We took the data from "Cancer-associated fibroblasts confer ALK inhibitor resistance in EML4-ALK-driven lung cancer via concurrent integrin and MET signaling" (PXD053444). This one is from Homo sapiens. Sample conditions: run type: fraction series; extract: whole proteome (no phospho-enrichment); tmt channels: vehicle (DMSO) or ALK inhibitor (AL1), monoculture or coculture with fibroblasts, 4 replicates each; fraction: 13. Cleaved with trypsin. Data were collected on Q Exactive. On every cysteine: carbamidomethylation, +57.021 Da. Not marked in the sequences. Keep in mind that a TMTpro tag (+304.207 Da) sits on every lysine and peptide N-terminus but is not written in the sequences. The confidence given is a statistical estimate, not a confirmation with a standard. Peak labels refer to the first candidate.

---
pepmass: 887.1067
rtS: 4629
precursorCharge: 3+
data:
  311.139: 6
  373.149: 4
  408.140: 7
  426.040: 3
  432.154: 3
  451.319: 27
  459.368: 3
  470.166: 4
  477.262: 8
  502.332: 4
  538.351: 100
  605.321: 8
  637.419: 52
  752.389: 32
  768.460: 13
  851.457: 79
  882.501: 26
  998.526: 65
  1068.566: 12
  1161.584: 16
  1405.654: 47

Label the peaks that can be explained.
y(1) +K (451.319), y(2) +S (538.351), y(3) +V (637.419), y(4) +M (768.460), y(5) +N (882.501), y(7) +GE (1068.566), b(2) +GD (477.262), b(3) +Q (605.321), b(4) +F (752.389), b(5) +V (851.457), b(6) +F (998.526), b(7) +Y (1161.584), b(9) +ED (1405.654), int. FY (311.139), int. WGE (373.149), int. YED (408.140), int. GENM (432.154)

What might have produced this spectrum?
GDQFVFYEDWGENMVSK
Reliability: 99%

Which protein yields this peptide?
Acylamino-acid-releasing enzyme (APEH, P13798), residues 203 to 219.

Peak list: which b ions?
b2, b3, b4, b5, b6, b7 and b9.

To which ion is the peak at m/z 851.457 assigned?
Peak at m/z 851.457, assigned b(5): the first 5 residues (GDQFV), charge 1+.

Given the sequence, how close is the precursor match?
Using the theoretical m/z of 887.1047, one obtains an error of +2.3 ppm.